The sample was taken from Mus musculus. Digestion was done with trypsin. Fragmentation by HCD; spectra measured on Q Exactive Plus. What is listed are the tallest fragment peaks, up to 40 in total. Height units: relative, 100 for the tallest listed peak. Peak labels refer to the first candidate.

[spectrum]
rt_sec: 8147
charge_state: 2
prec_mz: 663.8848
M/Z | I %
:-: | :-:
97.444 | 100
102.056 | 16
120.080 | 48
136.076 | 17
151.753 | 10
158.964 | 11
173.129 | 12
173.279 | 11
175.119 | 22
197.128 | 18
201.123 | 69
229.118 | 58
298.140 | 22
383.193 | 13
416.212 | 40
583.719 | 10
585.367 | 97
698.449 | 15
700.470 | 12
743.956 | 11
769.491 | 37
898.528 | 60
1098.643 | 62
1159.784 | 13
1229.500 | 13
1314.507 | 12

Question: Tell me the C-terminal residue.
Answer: R = arginine.

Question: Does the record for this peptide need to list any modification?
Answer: No modifications to list.

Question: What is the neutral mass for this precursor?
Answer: Result 1325.755 Da; calc: (m/z − 1.00728) × 2.

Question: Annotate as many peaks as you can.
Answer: 175.119 -> y1; 585.367 -> y5; 698.449 -> y6; 769.491 -> y7; 898.528 -> y8; 1098.643 -> y10; 229.118 -> b2; 298.140 -> b3-H2O; 201.123 -> a2; 102.056 -> imm(E)

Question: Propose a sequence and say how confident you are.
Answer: VESLEALPILSR
P(correct): 0.99

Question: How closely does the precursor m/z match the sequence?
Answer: Compared with the calculated m/z (663.8850), the error amounts to -0.3 ppm.

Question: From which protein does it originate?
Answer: Calmodulin-regulated spectrin-associated protein 1 (Camsap1, A2AHC3), residues 1405 to 1416.

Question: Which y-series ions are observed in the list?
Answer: y1, y5, y6, y7, y8 and y10.